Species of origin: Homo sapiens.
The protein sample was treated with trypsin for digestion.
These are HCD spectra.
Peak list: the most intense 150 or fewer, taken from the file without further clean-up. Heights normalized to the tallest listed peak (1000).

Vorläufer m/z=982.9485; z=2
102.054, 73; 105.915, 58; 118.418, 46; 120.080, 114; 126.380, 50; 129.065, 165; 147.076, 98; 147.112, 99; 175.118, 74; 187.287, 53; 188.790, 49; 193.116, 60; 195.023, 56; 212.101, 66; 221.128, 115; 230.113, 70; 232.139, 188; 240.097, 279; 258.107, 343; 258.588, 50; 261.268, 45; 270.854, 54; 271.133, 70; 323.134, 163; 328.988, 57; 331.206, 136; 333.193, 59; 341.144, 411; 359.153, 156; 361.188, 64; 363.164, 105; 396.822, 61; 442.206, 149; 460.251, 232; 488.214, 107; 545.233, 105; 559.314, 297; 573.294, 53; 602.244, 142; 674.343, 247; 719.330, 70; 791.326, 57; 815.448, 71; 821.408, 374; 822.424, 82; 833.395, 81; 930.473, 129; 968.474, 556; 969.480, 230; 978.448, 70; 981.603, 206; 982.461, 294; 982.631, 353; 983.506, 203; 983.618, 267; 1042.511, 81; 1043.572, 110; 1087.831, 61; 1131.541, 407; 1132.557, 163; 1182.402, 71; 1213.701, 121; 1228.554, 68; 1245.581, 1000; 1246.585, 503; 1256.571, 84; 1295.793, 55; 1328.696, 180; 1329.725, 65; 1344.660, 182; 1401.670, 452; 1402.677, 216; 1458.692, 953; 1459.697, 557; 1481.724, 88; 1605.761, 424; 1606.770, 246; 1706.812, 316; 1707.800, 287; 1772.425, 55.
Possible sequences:
#1 EQTFGGVNYFFDVEVGR selected as M+1 (90%)
Theoretical neutral mass: 1962.9112 Da; Share of listed intensity explained: 68%; Organism: Homo sapiens
Labelled peaks:
| m/z | ion |
|---|---|
| 102.054 | a1 |
| 120.080 | imm(F) |
| 175.118 | y1 |
| 230.113 | a2 |
| 232.139 | y2 |
| 240.097 | b2-H2O |
| 258.107 | b2 |
| 331.206 | y3 |
| 341.144 | b3-H2O |
| 359.153 | b3 |
| 363.164 | int. TFGG |
| 460.251 | y4 |
| 488.214 | b4-H2O |
| 545.233 | b5-H2O |
| 559.314 | y5 |
| 602.244 | b6-H2O |
| 674.343 | y6 |
| 719.330 | b7 |
| 821.408 | y7 |
| 968.474 | y8 |
| 969.480 | y8 iso1 |
| 982.461 | precursor++ |
| 1131.541 | y9 |
| 1228.554 | y10-NH3 |
| 1245.581 | y10 |
| 1246.585 | y10 iso1 |
| 1344.660 | y11 |
| 1401.670 | y12 |
| 1402.677 | y12 iso1 |
| 1458.692 | y13 |
| 1459.697 | y13 iso1 |
| 1605.761 | y14 |
| 1606.770 | y14 iso1 |
| 1706.812 | y15 |